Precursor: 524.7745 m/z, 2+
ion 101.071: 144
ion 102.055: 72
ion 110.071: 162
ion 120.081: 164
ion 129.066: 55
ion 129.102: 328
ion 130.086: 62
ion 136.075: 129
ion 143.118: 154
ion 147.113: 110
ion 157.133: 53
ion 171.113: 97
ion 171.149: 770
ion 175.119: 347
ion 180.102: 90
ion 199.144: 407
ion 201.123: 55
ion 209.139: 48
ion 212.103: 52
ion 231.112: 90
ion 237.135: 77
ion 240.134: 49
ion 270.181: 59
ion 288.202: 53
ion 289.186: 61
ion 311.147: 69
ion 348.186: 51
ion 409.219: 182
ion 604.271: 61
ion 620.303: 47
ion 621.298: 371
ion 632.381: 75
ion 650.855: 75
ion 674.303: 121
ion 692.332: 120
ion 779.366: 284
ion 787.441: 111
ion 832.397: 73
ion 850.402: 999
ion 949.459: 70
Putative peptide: VVASAPDFSR
Posterior probability: 99%
Next best: nothing close
Elemental formula: C46H73N13O15
Calculated mass: 1047.5349 Da
Precursor error: -0.4 ppm
Intensity explained: 66%
Bond coverage: 7 of 9
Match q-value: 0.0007
Protein: Contactin-3 (Cntn3, Q07409)
Location: 403-412
Organism: Mus musculus
Precursor neutral mass: 1047.534 Da
Fragment annotation:
imm F 120.081
internal-VA-CO 143.118
internal-VA 171.113
a2+ 171.149
y1+ 175.119
b2+ 199.144
b3+ 270.181
y5++ 311.147
y3+ 409.219
y5-NH3+ 604.271
y5+ 621.298
y6+ 692.332
y7+ 779.366
y8-H2O+ 832.397
y8+ 850.402
y9+ 949.459

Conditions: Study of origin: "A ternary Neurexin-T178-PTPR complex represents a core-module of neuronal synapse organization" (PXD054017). Species listed for the study: Mus musculus and Rattus norvegicus. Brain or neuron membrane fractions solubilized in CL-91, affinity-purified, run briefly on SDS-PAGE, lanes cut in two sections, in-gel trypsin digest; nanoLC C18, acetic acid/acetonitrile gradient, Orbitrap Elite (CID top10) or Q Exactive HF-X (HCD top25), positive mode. Sample conditions: material: brain membrane fraction; treatment: none (input membranes); method: Q Exactive HF-X, HCD top25. Peptides were generated by digestion with trypsin. Fragment ions were generated by HCD.